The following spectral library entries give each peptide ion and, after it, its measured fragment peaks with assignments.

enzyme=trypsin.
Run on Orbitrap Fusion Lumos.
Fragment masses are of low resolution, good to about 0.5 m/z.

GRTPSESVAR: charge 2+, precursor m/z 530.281
175.12 13 y1
197.20 8 b2-17
285.21 10
373.43 15 y7^2+
415.95 8
417.92 11
423.61 11
425.37 9
432.28 19 y4
436.01 9
443.10 9
460.41 9
468.42 11
477.15 16
478.12 11
482.35 8 b5-17
491.08 8
493.56 13
494.79 20
499.00 9
500.89 11
502.23 12
508.57 57
511.99 13
512.96 35
515.31 9
521.50 100 prec-18^2+
524.35 12
601.37 11
617.43 11
628.31 17 b6
715.43 11 b7
745.43 44 y7
799.48 11
802.41 10
814.51 22 b8
846.46 40 y8
857.53 11
885.46 36 b9
903.53 8
Chance of being right: 99%

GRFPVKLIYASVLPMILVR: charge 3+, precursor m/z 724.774
364.93 7 y6^2+
390.89 9 b7-18^2+
391.60 5
400.12 17 b7^2+
442.37 6
443.10 6
456.54 12 b8^2+
467.50 5
481.58 6
500.62 6 y4
517.18 5
523.86 10
524.65 6
529.53 5
557.43 18 b5
560.03 6
574.43 12
607.79 5
628.49 7
631.56 7
643.69 6
652.61 10
657.43 6
666.42 8 b12^2+
685.55 18 b6
728.59 100 y6
798.60 17 b7
841.63 47 y7
869.62 5
883.65 6 a8
911.72 15 b8
927.60 5
940.71 22 y8
1027.71 60 y9
1074.70 5 b9
1098.74 51 y10
1261.79 51 y11
1331.82 7 b12
1374.85 9 y12
1444.90 7 b13
Chance of being right: 99%

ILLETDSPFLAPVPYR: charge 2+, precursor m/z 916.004
199.24 16 a2
227.26 24 b2
243.19 15
314.21 17
340.31 10 b3
435.35 23 y3
631.46 49 y5
685.43 11 b6
702.48 53 y6
703.43 12 y6 isotope
772.40 11 b7
815.54 19 y7
853.41 10
856.59 58
867.52 11
885.48 11
897.66 12
962.60 17 y8
973.53 14
987.61 31
997.68 12
1016.65 10 b9
1042.68 10 y9-17
1059.67 100 y9
1069.67 10
1116.67 25
1129.60 13 b10
1146.68 66 y10
1203.71 43
1223.69 12
1261.72 47 y11
1314.69 10
1332.72 41
1362.79 74 y12
1403.77 70
1473.80 14 y13-18
1491.78 61 y13
1516.80 13
1586.86 11 y14-18
1604.86 44 y14
Chance of being right: 99%